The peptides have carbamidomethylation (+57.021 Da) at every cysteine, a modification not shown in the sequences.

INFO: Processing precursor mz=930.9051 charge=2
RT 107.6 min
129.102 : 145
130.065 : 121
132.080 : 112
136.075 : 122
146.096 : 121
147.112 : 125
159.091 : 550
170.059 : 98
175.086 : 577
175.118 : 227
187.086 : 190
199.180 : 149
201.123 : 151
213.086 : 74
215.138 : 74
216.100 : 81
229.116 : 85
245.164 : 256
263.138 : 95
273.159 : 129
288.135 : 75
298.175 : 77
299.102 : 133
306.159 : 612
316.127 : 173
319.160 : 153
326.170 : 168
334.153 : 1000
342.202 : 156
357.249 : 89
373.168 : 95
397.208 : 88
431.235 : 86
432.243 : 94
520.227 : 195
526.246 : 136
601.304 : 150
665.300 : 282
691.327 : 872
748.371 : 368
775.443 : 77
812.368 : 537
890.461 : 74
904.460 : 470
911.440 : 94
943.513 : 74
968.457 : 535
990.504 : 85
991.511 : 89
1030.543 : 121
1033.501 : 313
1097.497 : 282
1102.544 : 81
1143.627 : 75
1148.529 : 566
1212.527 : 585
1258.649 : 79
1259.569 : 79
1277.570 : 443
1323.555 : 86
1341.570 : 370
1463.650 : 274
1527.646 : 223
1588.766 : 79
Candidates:
1. FWWEN(deam)EGVFSM(ox)QQR (confidence 0.99)
Mods: deamidation on N5 and oxidation on M11; Molecular formula: C85H113N21O25S; Mass error: +1.0 ppm; Cleavages seen: 10 of 13; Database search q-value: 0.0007; Taxon: Homo sapiens; Precursor neutral mass: 1859.796 Da
Peak assignments: {"175.118": "y1 +R", "431.235": "y3 +QQ", "665.300": "y5 +SM(ox)", "812.368": "y6 +F", "911.440": "y7 +V", "968.457": "y8 +G", "1097.497": "y9 +E", "1212.527": "y10 +N(deam)", "1341.570": "y11 +E", "1527.646": "y12 +W", "334.153": "b2 +FW", "520.227": "b3 +W", "601.304": "y5-CH4SO", "748.371": "y6-CH4SO", "904.460": "y8-CH4SO", "1033.501": "y9-CH4SO", "1148.529": "y10-CH4SO", "1277.570": "y11-CH4SO", "1323.555": "y11-H2O", "1463.650": "y12-CH4SO", "306.159": "a2", "159.091": "imm W"}

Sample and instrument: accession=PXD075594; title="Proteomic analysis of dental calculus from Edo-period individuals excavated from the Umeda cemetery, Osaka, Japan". The sample derives from Homo sapiens. Recorded for this sample: material: dental calculus (archaeological). Digestion of the proteins employed trypsin. The fragmentation method was HCD, and the measurements were made on Q Exactive Plus.